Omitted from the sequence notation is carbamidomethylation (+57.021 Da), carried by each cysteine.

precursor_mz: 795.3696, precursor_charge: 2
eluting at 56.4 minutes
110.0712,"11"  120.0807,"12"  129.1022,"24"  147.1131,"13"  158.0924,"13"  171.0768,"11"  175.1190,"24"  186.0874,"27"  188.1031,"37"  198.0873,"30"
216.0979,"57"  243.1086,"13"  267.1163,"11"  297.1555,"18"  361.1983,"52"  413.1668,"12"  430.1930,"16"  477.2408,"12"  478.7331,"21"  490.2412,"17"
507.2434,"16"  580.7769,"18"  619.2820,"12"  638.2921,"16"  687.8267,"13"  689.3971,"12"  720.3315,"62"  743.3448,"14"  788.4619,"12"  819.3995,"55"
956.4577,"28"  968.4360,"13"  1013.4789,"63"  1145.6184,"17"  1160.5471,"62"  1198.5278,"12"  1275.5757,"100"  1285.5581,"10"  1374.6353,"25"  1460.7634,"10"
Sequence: NTVDFGHVTEEWR
Confidence in the match: 99%
Modifications: none
Molecular formula: C70H100N20O23
Precursor mass error: -1.5 ppm
Explained intensity: 79%
Bonds covered: 11 of 12
Source protein: Synaptotagmin-1 (SYT1, P21579)
Residues: 249-261
What each peak is: immonium H (110.0712) | immonium F (120.0807) | y1-NH3 (158.0924) | y1 (175.1190) | a2 (188.1031) | b2-H2O (198.0873) | b2 (216.0979) | b3-H2O (297.1555) | y2 (361.1983) | b4-NH3 (413.1668) | b4 (430.1930) | y7^2 (478.7331) | y3 (490.2412) | y8^2 (507.2434) | y9^2 (580.7769) | y4 (619.2820) | y10^2 (638.2921) | y11^2 (687.8267) | y5 (720.3315) | y6 (819.3995) | y7 (956.4577) | y8 (1013.4789) | y9 (1160.5471) | y10 (1275.5757) | y11 (1374.6353)

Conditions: Taxon: Homo sapiens. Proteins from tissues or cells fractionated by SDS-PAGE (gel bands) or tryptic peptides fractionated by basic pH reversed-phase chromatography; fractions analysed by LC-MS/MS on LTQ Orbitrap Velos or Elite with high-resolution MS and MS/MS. Fragmentation | HCD.